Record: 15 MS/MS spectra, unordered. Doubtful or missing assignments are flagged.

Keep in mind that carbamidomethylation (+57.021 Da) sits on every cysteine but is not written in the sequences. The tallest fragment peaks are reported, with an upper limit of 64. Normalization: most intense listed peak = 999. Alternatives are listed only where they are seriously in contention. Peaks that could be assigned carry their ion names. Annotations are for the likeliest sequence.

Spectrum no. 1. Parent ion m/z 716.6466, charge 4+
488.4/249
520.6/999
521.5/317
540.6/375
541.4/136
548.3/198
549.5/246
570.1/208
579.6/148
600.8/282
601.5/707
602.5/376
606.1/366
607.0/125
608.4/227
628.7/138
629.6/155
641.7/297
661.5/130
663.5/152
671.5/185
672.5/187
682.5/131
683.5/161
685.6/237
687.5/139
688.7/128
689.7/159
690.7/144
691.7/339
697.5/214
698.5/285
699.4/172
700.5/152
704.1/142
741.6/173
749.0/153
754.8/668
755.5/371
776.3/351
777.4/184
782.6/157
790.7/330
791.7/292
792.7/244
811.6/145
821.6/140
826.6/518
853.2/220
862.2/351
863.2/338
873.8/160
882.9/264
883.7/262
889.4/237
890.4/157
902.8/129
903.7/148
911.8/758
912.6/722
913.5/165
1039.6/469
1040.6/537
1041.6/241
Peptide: no reliable match

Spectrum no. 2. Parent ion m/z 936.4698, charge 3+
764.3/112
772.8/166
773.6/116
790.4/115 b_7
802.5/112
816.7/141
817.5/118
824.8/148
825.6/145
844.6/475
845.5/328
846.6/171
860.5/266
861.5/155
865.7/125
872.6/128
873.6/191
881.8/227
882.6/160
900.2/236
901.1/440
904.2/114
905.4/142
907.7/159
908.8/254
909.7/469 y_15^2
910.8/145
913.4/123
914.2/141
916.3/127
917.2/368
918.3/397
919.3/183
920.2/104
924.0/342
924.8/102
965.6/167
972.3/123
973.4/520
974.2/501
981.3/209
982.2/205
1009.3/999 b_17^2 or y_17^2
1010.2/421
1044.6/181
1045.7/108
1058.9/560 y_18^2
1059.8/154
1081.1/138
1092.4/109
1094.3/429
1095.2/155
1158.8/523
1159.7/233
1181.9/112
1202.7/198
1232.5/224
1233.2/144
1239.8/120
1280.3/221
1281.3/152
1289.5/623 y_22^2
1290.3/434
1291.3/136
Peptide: TQNFEAVAQ(+0.98)YQFDFGLRPSIAYLK - doubtful; alternatively TQNFEAVAQYQ(+0.98)FDFGLRPSIAYLK - doubtful; alternatively TQNFEAVAQYQFDFGLRPSIAYLK via the M+1 peak - doubtful

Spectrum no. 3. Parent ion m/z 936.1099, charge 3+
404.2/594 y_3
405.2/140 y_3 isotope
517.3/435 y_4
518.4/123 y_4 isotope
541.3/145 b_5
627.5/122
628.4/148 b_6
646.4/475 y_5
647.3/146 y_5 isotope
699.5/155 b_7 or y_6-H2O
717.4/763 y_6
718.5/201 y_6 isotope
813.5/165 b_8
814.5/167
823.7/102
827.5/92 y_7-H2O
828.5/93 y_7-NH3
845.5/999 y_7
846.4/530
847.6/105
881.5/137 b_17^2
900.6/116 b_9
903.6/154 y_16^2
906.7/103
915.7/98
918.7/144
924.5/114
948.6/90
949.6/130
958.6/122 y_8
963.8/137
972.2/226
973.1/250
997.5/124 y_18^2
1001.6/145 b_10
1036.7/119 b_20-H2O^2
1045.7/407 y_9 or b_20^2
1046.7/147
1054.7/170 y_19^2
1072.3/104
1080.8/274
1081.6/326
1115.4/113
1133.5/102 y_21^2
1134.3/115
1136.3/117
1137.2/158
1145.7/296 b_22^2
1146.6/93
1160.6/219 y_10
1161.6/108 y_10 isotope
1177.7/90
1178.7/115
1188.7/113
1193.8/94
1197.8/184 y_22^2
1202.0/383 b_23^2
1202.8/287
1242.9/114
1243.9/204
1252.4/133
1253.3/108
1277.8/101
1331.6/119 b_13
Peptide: ELAVQSANSTNSQ(+0.98)SDLDSIQAEITQR - fairly confident; alternatively ELAVQSANSTN(+0.98)SQSDLDSIQAEITQR - doubtful
Positional isomers that this scan does not fully resolve.
Order not shown by the fragments: E1-V4, N11-Q13, S14-L16, T24-R26

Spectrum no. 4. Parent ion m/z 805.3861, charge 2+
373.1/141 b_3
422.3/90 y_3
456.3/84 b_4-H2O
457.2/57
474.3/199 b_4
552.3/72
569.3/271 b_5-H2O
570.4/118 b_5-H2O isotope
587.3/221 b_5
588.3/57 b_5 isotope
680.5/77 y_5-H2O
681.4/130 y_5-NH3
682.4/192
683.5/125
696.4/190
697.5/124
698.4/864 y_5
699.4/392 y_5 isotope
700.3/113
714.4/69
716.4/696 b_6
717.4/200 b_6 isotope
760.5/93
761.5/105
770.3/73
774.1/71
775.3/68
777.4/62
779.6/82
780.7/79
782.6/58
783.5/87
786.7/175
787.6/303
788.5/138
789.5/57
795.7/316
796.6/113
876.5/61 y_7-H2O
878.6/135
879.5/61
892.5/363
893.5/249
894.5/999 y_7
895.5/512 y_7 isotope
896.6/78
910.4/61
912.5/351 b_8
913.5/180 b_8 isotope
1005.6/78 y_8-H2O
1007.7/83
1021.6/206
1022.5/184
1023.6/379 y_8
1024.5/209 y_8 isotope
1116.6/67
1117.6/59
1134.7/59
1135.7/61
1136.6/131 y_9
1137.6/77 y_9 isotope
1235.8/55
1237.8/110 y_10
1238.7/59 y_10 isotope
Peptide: NEETLEPVP(+15.99)YFQK - leaning

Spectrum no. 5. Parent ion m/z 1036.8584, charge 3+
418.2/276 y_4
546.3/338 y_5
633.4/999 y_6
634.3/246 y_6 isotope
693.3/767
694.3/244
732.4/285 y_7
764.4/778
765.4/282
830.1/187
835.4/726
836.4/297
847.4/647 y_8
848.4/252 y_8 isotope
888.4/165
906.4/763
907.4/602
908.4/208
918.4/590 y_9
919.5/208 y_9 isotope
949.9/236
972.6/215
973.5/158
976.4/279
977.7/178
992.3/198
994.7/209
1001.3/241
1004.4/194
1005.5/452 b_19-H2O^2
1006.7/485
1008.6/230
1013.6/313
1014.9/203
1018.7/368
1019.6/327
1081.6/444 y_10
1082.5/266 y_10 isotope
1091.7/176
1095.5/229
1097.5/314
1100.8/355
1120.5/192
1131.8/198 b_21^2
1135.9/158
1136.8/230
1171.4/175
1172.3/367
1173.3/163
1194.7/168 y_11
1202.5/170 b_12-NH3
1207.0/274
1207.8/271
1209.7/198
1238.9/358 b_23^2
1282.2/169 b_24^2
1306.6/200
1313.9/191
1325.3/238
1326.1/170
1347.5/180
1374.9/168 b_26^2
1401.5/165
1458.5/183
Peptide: GYM(+15.99)IGP(+15.99)NGAVNLQIIVNQLYADVSQGSVR - doubtful

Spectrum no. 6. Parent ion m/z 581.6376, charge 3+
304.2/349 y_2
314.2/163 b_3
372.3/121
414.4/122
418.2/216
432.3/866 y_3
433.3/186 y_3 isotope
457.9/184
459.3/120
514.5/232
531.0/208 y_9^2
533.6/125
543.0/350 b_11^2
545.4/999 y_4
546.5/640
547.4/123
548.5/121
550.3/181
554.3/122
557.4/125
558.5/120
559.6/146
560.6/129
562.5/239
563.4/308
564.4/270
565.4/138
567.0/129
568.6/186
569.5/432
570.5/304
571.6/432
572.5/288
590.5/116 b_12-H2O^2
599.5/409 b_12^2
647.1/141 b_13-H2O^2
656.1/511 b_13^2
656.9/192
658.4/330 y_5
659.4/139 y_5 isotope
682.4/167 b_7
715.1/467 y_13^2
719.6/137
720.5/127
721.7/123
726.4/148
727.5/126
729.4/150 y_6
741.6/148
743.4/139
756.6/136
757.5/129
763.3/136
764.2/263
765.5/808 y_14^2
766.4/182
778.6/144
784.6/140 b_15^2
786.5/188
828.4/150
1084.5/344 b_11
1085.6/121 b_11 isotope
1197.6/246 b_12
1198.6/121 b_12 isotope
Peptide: IVTPGTISDEALLQER via the M+1 peak - fairly confident
Order not shown by the fragments: I1-V2, P4-I7, S8-E10

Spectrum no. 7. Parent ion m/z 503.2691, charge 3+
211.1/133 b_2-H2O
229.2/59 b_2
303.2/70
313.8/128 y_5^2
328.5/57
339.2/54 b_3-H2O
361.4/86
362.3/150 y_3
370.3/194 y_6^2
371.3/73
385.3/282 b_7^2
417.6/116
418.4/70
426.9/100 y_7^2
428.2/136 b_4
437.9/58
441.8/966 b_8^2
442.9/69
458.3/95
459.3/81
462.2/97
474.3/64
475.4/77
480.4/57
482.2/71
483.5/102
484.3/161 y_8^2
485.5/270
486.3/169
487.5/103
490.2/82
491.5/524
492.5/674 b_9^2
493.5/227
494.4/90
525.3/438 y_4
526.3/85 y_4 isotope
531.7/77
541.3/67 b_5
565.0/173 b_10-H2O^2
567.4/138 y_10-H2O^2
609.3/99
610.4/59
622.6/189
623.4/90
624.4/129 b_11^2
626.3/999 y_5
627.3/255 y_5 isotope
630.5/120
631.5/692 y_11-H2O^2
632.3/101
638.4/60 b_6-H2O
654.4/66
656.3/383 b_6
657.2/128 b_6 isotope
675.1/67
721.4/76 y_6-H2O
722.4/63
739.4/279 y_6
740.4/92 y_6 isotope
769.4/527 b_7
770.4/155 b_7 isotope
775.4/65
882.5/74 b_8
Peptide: (+42.01)-VSQALDILTYTNK - fairly confident
Order not shown by the fragments: V1-S2, Q3-A4, N12-K13

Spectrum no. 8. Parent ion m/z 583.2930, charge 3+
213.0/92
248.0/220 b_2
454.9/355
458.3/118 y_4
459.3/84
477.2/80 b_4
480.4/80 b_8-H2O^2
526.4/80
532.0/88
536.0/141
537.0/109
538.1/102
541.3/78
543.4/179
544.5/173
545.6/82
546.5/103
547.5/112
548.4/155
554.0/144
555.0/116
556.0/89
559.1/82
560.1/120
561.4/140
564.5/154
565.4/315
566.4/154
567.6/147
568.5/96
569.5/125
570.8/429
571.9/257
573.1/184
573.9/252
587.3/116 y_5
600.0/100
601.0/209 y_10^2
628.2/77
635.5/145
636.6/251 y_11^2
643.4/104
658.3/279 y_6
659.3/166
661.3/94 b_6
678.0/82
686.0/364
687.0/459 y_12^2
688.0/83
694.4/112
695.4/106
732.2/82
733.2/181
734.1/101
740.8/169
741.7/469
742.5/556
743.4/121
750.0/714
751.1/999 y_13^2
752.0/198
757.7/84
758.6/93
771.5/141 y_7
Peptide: SCQTALYH(+15.99)IAEALVR - tentative

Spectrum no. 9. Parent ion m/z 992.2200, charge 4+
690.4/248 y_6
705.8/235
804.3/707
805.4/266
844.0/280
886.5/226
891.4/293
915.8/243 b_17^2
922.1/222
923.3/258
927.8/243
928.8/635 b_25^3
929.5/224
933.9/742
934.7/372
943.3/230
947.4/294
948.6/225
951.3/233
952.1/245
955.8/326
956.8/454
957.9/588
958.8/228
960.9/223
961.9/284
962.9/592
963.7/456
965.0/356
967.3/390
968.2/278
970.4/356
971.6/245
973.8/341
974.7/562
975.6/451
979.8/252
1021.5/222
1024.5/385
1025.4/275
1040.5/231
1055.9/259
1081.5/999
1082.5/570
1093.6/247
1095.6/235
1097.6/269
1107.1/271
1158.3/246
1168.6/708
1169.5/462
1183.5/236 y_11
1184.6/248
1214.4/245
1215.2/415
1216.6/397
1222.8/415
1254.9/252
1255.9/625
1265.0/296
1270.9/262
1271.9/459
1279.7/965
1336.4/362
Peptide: IGSFEAALLAYVDRDHAPLMQEINQTGGYN(+0.98)DEIEGK - tentative; alternatively IGSFEAALLAYVDRDHAPLMQEIN(+0.98)QTGGYNDEIEGK - doubtful
Positional isomers that this scan does not fully resolve.

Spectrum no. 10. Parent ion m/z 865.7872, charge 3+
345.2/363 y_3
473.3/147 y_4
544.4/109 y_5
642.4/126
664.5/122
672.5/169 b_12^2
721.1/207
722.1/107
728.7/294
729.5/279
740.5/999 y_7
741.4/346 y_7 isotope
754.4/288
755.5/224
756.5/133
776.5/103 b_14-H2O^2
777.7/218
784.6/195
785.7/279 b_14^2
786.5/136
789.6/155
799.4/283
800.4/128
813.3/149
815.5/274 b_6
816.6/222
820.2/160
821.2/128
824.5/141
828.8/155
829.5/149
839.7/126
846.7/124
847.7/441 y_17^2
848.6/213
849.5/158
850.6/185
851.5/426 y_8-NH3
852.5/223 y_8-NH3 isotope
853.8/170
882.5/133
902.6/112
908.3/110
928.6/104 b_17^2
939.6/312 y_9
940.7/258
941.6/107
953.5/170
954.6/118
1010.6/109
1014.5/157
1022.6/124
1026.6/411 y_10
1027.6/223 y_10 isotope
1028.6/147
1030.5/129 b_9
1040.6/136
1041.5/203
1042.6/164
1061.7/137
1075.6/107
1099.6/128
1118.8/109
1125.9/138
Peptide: QWW(+15.99)QAVSGALAELLSAQPVAQPTK - doubtful; alternatively QW(+15.99)WQAVSGALAELLSAQPVAQPTK - doubtful
Positional isomers that this scan does not fully resolve.

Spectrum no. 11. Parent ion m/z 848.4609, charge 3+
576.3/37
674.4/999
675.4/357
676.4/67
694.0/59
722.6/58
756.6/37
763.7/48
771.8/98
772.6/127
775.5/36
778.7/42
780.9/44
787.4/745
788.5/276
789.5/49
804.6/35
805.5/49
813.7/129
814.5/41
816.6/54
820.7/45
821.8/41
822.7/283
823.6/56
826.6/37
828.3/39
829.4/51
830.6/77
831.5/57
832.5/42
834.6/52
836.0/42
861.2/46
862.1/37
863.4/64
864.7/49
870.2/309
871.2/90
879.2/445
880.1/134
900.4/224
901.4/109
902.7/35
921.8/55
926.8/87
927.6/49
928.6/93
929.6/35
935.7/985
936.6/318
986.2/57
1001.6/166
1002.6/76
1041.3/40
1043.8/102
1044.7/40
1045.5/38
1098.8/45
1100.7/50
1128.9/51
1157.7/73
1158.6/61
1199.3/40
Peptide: no reliable match

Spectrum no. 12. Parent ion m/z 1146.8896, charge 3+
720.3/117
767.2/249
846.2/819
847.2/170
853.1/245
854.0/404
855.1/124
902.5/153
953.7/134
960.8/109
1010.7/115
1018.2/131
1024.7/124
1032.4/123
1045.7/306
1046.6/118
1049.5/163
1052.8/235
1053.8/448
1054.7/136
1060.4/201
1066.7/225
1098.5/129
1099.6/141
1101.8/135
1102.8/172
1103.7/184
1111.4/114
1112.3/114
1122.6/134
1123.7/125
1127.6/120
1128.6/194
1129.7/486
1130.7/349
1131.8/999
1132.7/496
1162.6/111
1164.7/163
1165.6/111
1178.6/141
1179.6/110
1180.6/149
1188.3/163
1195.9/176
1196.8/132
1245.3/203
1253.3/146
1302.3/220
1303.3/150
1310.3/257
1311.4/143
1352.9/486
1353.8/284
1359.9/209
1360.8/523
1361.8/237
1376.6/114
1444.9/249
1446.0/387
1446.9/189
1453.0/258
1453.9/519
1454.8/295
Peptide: not identified

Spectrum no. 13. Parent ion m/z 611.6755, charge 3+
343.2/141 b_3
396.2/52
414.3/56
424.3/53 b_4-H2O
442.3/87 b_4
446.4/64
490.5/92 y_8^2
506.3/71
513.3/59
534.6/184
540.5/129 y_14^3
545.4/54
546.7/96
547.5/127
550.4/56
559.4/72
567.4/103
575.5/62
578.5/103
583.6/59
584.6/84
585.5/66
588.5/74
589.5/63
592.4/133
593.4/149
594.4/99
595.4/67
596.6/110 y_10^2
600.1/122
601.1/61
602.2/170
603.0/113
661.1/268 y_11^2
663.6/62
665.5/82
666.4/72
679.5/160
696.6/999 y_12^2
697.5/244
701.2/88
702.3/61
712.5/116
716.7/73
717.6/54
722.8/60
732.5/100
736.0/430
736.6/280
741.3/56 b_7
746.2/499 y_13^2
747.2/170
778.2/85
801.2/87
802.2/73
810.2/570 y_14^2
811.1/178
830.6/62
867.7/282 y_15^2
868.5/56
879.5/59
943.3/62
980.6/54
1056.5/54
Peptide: VN(+0.98)QVAEVLQLAHLLER - leaning; alternatively VNQ(+0.98)VAEVLQLAHLLER - doubtful
Positional isomers that this scan does not fully resolve.

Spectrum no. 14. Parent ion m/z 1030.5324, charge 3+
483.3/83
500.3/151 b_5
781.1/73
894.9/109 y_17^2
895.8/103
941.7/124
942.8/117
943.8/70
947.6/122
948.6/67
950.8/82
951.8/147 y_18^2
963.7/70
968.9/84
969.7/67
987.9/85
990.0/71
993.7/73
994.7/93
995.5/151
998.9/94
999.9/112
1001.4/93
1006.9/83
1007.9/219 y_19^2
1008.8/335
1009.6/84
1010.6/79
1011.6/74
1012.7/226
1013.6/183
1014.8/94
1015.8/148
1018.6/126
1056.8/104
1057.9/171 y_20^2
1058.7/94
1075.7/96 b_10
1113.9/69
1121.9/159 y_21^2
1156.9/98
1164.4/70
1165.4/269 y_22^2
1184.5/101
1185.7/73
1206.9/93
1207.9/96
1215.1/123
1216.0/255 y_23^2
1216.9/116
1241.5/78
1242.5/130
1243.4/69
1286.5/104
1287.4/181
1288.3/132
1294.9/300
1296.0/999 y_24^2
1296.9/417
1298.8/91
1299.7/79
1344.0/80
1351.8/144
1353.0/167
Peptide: ANSNICTSQVLLANIASLYAVYHGP(+15.99)VGLK - doubtful; alternatively ANSNICTSQVLLANIASLYAVYH(+15.99)GPVGLK - doubtful
Positional isomers that this scan does not fully resolve.

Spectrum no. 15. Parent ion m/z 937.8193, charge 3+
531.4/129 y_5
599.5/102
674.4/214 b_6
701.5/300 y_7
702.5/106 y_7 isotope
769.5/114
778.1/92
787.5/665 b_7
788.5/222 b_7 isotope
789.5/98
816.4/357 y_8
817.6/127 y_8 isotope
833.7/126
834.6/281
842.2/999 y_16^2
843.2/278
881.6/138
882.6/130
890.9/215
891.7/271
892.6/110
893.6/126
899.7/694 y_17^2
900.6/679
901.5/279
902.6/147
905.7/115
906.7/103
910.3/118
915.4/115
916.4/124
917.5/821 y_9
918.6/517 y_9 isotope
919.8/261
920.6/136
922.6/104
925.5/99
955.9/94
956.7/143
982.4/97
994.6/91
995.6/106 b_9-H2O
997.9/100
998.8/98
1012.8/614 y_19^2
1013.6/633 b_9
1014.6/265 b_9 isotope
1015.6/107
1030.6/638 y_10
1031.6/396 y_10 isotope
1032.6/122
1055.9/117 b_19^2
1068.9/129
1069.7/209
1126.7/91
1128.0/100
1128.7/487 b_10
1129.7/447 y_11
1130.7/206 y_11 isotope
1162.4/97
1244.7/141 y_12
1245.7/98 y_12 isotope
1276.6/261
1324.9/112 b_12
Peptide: MKDDAIIILDPVNQDVITDGLNNGVK via the M+1 peak - fairly confident
Order not shown by the fragments: M1-I6, P11-V12, N13-Q14, G20-L21, N22-K26

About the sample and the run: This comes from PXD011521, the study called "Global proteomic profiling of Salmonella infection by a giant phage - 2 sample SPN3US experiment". Protease for the digest: trypsin. Acquisition was done on LTQ Orbitrap Velos. Expect fragment mass errors of up to 0.5 m/z.